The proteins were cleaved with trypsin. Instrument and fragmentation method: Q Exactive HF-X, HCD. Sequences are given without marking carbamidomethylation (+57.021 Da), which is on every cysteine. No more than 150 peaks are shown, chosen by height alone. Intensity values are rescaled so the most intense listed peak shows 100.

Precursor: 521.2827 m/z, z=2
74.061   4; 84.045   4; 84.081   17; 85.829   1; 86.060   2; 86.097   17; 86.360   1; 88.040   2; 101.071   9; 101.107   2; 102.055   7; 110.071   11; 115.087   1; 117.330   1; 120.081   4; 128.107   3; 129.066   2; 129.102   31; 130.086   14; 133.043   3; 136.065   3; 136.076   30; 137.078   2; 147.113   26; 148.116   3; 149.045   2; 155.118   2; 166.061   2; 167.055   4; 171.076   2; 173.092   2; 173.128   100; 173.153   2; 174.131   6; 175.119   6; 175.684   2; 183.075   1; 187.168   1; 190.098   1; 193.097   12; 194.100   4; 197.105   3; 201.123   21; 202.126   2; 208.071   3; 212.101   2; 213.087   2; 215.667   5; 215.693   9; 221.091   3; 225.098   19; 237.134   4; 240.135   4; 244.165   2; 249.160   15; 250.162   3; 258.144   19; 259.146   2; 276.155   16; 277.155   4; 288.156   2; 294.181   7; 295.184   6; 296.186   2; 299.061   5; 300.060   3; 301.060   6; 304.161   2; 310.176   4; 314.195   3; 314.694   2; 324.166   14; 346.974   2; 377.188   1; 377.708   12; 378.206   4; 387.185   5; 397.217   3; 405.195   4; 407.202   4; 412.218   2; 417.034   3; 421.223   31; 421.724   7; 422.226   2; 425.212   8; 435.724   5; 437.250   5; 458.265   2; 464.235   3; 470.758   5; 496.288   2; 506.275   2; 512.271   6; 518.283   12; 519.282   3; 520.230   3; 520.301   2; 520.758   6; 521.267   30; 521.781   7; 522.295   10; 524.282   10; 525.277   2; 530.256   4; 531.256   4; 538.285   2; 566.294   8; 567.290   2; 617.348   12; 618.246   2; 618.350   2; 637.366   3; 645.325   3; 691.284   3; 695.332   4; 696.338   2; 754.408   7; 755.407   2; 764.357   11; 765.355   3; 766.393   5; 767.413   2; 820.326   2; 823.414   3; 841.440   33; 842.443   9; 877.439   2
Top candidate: TVSHVIEEK [high, 99%]
Modified residues: none
Monoisotopic mass: 1040.5502 Da
Matched intensity: 62%
Bond coverage: 8 of 8
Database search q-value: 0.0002
Order not shown by the fragments: none
Fragment assignments: 74.061 (a1), 84.045 (Imm-E-H2O), 84.081 (Imm-K-NH3), 86.097 (Imm-L/I), 101.107 (Imm-K), 102.055 (Imm-E), 110.071 (Imm-H), 129.102 (y1-H2O), 130.086 (y1-NH3), 147.113 (y1), 148.116 (y1 13C), 173.128 (a2), 174.131 (a2 13C), 197.105 (internal SH-CO), 201.123 (b2), 202.126 (b2 13C), 225.098 (internal SH), 237.134 (internal HV), 258.144 (y2-H2O), 259.146 (y2-H2O 13C), 276.155 (y2), 288.156 (b3), 324.166 (internal VSH), 377.708 (y6++), 378.206 (y6++ 13C), 387.185 (y3-H2O), 397.217 (a4), 405.195 (y3), 407.202 (b4-H2O), 412.218 (y7-H2O++), 421.223 (y7++), 421.724 (y7++ 13C), 422.226 (y7++ 13C2), 425.212 (b4), 437.250 (internal SHVI), 470.758 (y8++), 496.288 (a5), 506.275 (b5-H2O), 512.271 (precursor-H2O++), 518.283 (y4), 519.282 (y4 13C), 524.282 (b5), 617.348 (y5), 618.350 (y5 13C), 637.366 (b6), 754.408 (y6), 755.407 (y6 13C), 841.440 (y7), 842.443 (y7 13C), 877.439 (b8-H2O)